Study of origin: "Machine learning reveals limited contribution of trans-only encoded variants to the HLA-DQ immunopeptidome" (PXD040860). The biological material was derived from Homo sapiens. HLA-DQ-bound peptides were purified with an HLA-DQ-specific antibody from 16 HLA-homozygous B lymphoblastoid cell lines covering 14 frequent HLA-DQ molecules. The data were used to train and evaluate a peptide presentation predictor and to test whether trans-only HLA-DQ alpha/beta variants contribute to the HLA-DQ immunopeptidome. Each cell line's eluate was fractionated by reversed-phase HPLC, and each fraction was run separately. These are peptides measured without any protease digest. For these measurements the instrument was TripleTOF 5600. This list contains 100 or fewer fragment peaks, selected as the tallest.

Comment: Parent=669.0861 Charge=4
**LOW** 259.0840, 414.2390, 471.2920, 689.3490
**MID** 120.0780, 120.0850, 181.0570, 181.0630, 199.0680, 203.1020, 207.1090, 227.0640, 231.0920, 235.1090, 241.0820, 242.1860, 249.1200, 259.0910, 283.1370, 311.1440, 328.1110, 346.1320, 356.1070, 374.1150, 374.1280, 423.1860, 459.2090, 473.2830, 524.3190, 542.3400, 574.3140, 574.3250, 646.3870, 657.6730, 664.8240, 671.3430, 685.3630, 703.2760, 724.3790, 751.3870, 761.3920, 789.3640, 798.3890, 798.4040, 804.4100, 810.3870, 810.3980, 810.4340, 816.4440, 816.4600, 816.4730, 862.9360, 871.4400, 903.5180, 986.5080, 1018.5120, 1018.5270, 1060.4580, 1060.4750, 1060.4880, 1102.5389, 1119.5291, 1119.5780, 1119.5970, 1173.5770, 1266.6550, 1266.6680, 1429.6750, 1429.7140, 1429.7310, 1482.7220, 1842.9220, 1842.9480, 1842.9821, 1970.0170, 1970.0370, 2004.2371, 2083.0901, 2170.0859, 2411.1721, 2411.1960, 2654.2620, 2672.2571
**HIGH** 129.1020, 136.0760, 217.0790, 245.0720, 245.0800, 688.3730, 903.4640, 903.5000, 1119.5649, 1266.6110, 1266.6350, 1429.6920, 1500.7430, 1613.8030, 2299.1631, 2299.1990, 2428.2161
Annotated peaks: 473.2830 [y4], 574.3250 [y5], 688.3730 [y6], 816.4730 [y7], 903.5000 [y8], 1018.5270 [y9], 1119.5780 [y10], 1266.6350 [y11], 1429.7140 [y12], 1500.7430 [y13], 1613.8030 [y14], 871.4400 [y15 2+], 1842.9220 [y16], 657.6730 [y17 3+], 724.3790 [y19 3+], 245.0800 [b2], 374.1150 [b3], 703.2760 [b6], 1060.4750 [b9], 1173.5770 [b10], 671.3430 [y6-NH3], 1102.5389 [y10-NH3], 1482.7220 [y13-H2O], 798.4040 [y14-H2O 2+], 862.9360 [y15-NH3 2+], 2411.1960 [y21-H2O], 227.0640 [b2-H2O], 356.1070 [b3-H2O], 217.0790 [a2], 664.8240 [precursor-NH3 4+], 459.2090 [int. EESL], 471.2920 [int. LKTQ], 120.0780 [imm(F)], 136.0760 [imm(Y)]
Potential peptides:
* DEEESLKTQLAYFTDSKNTGRQL [0.99]
Modifications: none | Elemental formula: C114H181N31O43 | Precursor mass error: +8.3 ppm | Organism: Homo sapiens